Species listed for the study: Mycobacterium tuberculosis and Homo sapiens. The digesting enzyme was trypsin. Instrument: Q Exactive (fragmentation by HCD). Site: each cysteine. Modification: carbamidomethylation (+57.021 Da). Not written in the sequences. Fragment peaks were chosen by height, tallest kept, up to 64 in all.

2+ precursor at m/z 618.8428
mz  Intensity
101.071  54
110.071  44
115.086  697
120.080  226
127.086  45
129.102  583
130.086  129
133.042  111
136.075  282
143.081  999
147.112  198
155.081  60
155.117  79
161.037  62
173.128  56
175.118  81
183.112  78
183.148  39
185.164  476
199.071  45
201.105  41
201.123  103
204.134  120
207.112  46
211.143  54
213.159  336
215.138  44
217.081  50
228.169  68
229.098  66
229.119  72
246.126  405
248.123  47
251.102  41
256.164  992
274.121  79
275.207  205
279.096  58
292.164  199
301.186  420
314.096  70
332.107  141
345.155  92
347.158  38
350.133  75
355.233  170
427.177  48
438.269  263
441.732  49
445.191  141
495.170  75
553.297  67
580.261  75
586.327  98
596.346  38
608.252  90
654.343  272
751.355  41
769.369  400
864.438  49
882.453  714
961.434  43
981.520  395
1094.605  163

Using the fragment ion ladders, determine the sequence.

The precursor ion (m/z 618.8428, charge 2+) has a neutral mass of 1235.671 Da.

y ions in order from the C-terminus, measured from water plus a proton (19.018):
y1 147.112: +128.094 = K
y2 275.207: +128.095 = K
y3 438.269: +163.062 = Y
y4 553.297: +115.028 = D
y5 654.343: +101.046 = T
y6 769.369: +115.026 = D
y7 882.453: +113.084 = L/I
y8 981.520: +99.067 = V
y9 1094.605: +113.085 = L/I
From the final y ion to the whole peptide (MH+): 142.07 = maybe A + A

From a start of one proton (1.007), the b ions read from the N-terminal end:
b 143.081: +142.074 = maybe A + A
b 256.164: +113.083 = L/I
b 355.233: +99.069 = V

Result: [gap 142.074]LVLDTDYKK, incomplete where a mass is shown. L = Leu or Ile.

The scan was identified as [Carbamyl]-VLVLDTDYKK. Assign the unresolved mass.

- [Carbamyl]-V: calculated 142.074, observed 142.074
Its calculated mass is 1235.676 Da, and the precursor gives 1235.671.

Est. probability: 90%
Assignments: [(115.086, "a1"), (129.102, "y1-H2O"), (130.086, "y1-NH3"), (136.075, "Y immonium"), (143.081, "b1"), (147.112, "y1"), (185.164, "LV-CO internal"), (199.071, "DT-H2O internal"), (201.123, "LD-CO internal"), (213.159, "LV internal"), (217.081, "DT internal"), (228.169, "a2"), (229.119, "LD internal"), (251.102, "DY-CO internal"), (256.164, "b2"), (275.207, "y2"), (279.096, "DY internal"), (292.164, "YK internal"), (314.096, "DTD-H2O internal"), (332.107, "DTD internal"), (355.233, "b3"), (438.269, "y3"), (441.732, "y7 2+"), (445.191, "LDTD internal"), (495.170, "DTDY internal"), (553.297, "y4"), (654.343, "y5"), (751.355, "y6-H2O"), (769.369, "y6"), (864.438, "y7-H2O"), (882.453, "y7"), (981.520, "y8"), (1094.605, "y9")]